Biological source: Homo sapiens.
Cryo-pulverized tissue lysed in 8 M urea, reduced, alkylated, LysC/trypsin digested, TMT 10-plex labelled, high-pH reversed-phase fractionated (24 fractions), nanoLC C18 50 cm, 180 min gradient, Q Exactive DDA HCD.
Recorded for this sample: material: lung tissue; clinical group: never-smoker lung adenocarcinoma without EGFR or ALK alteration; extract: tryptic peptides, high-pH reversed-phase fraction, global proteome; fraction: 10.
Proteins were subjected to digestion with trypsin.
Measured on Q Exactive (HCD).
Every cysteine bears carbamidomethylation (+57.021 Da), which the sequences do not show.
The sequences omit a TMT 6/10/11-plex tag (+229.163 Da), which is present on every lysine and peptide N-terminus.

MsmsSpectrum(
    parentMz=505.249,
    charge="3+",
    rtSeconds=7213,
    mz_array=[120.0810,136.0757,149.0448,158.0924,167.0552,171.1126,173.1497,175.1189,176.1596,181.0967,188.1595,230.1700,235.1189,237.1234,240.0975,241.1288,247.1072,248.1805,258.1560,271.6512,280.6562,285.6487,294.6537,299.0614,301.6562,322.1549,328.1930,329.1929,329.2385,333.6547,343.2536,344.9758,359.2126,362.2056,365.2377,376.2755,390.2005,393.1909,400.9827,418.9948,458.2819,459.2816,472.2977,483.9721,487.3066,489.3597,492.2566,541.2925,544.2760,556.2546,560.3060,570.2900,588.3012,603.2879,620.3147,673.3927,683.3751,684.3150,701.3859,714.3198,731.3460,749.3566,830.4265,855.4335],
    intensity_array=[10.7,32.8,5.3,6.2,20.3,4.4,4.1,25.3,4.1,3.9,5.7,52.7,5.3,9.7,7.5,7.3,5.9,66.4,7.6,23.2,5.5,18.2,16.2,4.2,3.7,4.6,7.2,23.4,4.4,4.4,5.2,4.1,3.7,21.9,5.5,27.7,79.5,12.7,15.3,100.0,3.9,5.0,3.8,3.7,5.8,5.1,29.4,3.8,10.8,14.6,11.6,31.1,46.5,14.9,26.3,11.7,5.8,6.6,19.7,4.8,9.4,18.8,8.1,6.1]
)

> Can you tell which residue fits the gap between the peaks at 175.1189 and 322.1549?
The gap equals 147.0360 and corresponds to methionine (M) with oxidation, which has a residue mass of 147.0354.

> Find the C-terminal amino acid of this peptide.
It is arginine (R).

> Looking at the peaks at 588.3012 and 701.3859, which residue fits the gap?
With a residue mass of 113.0841, leucine or isoleucine (L/I) matches the gap of 113.0847.

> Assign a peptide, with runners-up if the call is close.
CPTLEQYAM(+15.99)R (confidence 0.99)

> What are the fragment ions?
390.2005 b1, 230.1700 intact tag, 588.3012 b3, 136.0757 immonium Y, 570.2900 b3-H2O, 492.2566 y4-CH4SO, 620.3147 y5-CH4SO, 175.1189 y1, 329.1929 y3-CH4SO, 362.2056 a1, 701.3859 b4, 749.3566 y6-CH4SO, 556.2546 y4, 393.1909 y3, 673.3927 a4, 560.3060 a3, 830.4265 b5, 258.1560 y2-CH4SO, 684.3150 y5, 158.0924 y1-NH3, 683.3751 b4-H2O, 322.1549 y2

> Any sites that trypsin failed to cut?
Count: 0.

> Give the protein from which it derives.
T-complex protein 1 subunit epsilon (CCT5, P48643), residues 440 to 449.

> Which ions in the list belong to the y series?
y1, y2, y3, y4 and y5.

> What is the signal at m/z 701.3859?
The peak at m/z 701.3859 is the ion b4, which here means the first 4 residues (CPTL), charge 1+.